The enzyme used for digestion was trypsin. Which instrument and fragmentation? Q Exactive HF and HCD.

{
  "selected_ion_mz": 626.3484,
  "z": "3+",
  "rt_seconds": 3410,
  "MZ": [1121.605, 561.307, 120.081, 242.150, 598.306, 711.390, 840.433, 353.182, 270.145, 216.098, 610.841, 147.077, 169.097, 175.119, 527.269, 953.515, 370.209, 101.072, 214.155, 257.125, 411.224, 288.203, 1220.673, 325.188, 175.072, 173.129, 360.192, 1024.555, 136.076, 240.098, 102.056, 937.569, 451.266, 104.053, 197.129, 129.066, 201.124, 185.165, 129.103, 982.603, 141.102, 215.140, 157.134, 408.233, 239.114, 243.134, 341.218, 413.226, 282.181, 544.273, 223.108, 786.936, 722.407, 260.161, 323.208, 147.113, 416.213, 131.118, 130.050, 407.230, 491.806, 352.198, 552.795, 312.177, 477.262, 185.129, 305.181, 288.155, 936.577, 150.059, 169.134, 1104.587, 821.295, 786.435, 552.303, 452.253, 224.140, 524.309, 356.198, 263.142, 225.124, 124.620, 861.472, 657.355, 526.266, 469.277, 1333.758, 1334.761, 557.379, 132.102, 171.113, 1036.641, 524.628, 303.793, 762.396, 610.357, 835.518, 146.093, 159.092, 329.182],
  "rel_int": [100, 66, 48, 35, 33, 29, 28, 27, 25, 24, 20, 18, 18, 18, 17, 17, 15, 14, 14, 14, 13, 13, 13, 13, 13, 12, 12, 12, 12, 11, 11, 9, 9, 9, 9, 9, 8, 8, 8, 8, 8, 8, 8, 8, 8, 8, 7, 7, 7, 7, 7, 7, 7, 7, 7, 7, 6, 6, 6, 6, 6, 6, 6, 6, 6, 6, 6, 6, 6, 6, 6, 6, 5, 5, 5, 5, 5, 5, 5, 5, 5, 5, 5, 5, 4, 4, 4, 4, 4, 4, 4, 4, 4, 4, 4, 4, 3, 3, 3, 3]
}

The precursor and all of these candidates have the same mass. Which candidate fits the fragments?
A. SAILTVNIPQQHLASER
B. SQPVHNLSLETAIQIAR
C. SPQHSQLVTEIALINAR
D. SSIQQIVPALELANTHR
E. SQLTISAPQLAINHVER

Answer: D (SSIQQIVPALELANTHR).

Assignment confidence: 0.99
Identified fragments: 1121.605 y10 | 561.307 y10 2+ | 242.150 internal IQ | 598.306 y5 | 711.390 y6 | 840.433 y7 | 270.145 b3-H2O | 216.098 internal NT | 610.841 y11 2+ | 147.077 a2 | 169.097 internal PA | 175.119 y1 | 527.269 y4 | 953.515 y8 | 370.209 internal IQQ | 101.072 immonium Q | 214.155 internal IQ-CO | 257.125 internal QQ | 411.224 internal PALE | 1220.673 y11 | 175.072 b2 | 173.129 internal SI-CO | 1024.555 y9 | 102.056 immonium E | 197.129 internal VP | 201.124 internal SI | 141.102 internal PA-CO | 215.140 internal LE-CO | 157.134 internal AL-CO | 239.114 internal TH | 243.134 internal LE | 341.218 internal QIV | 413.226 y3 | 282.181 internal PAL | 544.273 b5 | 786.936 y14-H2O 2+ M+1 | 722.407 y13-H2O 2+ | 260.161 a3 | 416.213 b4 | 552.795 y10-NH3 2+ | 312.177 y2 | 477.262 y8 2+ | 185.129 internal AL | 288.155 b3 | 169.134 internal VP-CO | 1104.587 y10-NH3 | 786.435 y14-H2O 2+ | 552.303 y10-H2O 2+ | 524.309 internal PALEL | 356.198 y6 2+ | 225.124 internal LE-H2O | 657.355 b6 | 526.266 b5-H2O | 469.277 internal QQIV | 1333.758 y12 | 1334.761 y12 M+1 | 329.182 internal SIQ